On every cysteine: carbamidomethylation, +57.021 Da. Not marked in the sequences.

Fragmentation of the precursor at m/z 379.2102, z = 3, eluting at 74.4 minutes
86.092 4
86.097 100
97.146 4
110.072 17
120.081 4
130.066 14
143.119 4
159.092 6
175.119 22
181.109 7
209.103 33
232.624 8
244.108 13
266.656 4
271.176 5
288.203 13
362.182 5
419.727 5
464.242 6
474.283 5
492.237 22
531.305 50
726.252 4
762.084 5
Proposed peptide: HAPWIGWIR
Est. probability: 99%
Close rivals: none
Mods: none
Molecular formula: C56H78N16O10
Calculated monoisotopic mass: 1134.6087 Da
Mass error: +0.1 ppm
Cleavages seen: 6 of 8
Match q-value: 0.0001
From protein: Membrane protein insertase YidC (yidC, A1B0E4)
Protein positions: 494-502
Measured neutral mass: 1134.609 Da
Order not fixed by the main ion series: H1-A2, P3-W4
Ions assigned: 86.097 is Imm-L/I, 110.072 is Imm-H, 159.092 is Imm-W, 175.119 is y1, 181.109 is a2, 209.103 is b2, 244.108 is internal-GW, 271.176 is y2-17, 288.203 is y2, 464.242 is a4, 474.283 is y3, 492.237 is b4, 531.305 is y4

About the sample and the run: The sample is from Paracoccus denitrificans PD1222. Conditions of this sample: strain: PD1222; material: cells; time: mid-exponential phase; extract: SDS lysate, tryptic peptides (SP3). Proteins were cut into peptides with trypsin. Mass spectrometer: Q Exactive.